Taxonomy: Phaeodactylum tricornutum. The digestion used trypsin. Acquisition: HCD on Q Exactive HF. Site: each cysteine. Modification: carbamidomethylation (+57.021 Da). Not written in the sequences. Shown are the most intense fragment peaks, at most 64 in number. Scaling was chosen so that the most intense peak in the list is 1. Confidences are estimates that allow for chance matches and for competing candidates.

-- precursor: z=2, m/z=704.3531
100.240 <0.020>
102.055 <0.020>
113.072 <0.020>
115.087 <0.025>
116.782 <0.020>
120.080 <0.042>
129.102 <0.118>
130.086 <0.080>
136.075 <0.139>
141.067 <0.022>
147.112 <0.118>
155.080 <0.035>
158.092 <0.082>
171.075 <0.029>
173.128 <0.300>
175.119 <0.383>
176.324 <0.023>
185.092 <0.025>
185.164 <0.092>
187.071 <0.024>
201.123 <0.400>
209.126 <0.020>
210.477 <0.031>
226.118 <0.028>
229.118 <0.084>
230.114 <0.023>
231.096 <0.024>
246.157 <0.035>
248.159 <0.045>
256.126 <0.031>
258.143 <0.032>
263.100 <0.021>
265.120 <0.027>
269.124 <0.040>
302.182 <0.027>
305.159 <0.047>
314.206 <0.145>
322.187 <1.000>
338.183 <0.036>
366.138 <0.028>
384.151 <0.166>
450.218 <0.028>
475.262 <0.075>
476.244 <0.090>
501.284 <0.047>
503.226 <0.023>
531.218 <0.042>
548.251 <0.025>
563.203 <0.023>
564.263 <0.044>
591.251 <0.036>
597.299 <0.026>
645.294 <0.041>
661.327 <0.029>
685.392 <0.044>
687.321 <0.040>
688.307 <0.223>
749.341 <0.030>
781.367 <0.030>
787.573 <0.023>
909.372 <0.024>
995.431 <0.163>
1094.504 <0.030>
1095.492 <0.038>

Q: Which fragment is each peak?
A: 147.112 -> y1 +K; 248.159 -> y2 +T; 450.218 -> y4 +SD; 564.263 -> y5 +N; 995.431 -> y9; 1094.504 -> y10 +V; 201.123 -> b2 +SL; 314.206 -> b3 +L; 129.102 -> y1-H2O; 130.086 -> y1-NH3; 173.128 -> a2; 102.055 -> imm E

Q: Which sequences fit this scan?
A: SLLVSTNENSDTK
Match confidence: 99%

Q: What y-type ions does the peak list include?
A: y1, y2, y4, y5, y9 and y10.

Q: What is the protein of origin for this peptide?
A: Uncharacterized protein (PTTT1_LOCUS21533, A0A8J9SVF7), residues 88 to 100.

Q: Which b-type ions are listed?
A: b2 and b3.